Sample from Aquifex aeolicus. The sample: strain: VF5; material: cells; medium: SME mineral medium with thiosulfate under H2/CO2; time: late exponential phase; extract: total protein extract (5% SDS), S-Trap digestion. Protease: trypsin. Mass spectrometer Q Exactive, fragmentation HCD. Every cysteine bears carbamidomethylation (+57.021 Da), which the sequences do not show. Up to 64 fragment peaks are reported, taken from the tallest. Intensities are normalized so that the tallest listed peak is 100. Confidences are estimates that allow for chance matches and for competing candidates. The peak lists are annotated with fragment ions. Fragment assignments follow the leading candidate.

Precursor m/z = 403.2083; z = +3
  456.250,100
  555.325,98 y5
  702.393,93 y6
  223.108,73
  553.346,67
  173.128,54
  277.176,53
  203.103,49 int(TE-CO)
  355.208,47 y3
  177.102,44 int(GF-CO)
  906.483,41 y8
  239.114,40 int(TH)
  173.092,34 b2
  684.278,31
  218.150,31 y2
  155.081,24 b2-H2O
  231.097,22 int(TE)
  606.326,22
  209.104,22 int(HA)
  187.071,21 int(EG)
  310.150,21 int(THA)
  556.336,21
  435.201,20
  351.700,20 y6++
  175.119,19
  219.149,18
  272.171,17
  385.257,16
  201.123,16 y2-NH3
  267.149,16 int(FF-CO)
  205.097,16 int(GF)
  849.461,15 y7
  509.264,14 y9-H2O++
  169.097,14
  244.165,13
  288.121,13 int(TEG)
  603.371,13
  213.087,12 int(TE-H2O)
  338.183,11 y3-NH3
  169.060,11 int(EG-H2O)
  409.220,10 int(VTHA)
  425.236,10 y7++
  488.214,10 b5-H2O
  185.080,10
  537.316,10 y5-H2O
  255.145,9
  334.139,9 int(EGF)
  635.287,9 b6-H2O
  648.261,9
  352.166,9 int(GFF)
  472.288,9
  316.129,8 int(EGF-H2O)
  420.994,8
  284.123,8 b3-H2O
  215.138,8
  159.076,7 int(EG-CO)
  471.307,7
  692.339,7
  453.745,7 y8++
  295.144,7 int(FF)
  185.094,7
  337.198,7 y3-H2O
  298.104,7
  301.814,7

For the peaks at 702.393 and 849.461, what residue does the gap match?
The gap amounts to 147.068; the matching residue is phenylalanine (F) at residue mass 147.068.

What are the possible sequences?
ATEGFFVTHAK (99%)

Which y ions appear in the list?
y2, y3, y5, y6, y7 and y8.

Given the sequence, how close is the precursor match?
By calculation the m/z is 403.2084, which means an error of -0.2 ppm.

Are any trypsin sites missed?
There are none.

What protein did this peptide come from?
Ferredoxin oxidoreductase alpha subunit (forA2, O67229), residues 181 to 191.